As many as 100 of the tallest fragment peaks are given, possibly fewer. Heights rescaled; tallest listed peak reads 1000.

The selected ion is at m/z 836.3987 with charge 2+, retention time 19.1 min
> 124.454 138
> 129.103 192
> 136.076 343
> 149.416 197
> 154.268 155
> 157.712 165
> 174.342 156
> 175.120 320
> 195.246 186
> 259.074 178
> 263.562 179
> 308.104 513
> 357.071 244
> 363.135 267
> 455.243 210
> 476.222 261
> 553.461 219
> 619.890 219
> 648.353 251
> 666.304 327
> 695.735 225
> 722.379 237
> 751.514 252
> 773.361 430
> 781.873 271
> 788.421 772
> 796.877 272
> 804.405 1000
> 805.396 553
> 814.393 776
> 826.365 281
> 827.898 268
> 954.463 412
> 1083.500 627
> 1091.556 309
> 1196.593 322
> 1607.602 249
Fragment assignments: y1 +R 175.120 | y6 826.365 | y7 +K 954.463 | y8 +E 1083.500 | y9 +I 1196.593 | b3 +M[Oxidation]SQ 363.135 | b4 +L 476.222 | prec-CH4SO++ 804.405 | prec-NH3++ 827.898 | imm(Y) 136.076
Interpretation: M[Oxidation]SQLIEKETEEYR (0.99)
Modifications: oxidation on M1 | Elemental formula: C70H114N18O27S | Monoisotopic mass: 1670.7822 Da | Precursor mass error: +0.4 ppm | Share of listed intensity explained: 34% | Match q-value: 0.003 | Source protein: DDB1- and CUL4-associated factor 1 (DCAF1, Q9Y4B6) | Position in protein: 38-50 | Neutral mass: 1670.783 Da | Order not fixed by the main ion series: M1-Q3, E8-Y12

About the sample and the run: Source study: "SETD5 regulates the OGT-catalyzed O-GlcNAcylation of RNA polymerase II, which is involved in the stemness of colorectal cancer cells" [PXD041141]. This one is from Homo sapiens. Conditions of this sample: strain: HEK293T; material: cells, anti-FLAG immunoprecipitate (SETD5 gel band); genotype: Flag-SETD5 and OGT overexpression; treatment: Thiamet-G (OGA inhibitor); extract: anti-FLAG immunoprecipitation, in-gel tryptic digest. The digestion used trypsin. MS2 spectra: HCD, acquired on Orbitrap Fusion Lumos.